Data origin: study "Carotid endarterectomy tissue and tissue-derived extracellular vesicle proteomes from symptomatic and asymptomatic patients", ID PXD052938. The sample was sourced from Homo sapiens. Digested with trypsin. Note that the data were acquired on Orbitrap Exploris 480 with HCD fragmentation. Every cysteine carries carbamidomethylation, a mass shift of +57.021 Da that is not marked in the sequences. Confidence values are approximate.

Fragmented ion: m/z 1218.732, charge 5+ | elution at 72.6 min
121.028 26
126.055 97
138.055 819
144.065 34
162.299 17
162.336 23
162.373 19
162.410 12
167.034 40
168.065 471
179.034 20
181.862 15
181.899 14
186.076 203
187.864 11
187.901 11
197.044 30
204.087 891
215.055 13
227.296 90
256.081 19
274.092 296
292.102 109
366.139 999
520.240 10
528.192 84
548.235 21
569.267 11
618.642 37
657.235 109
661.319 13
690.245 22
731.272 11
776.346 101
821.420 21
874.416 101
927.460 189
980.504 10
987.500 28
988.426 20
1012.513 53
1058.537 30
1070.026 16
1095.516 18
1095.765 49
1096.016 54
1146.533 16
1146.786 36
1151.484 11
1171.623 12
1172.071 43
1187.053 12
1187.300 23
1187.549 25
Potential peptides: unassigned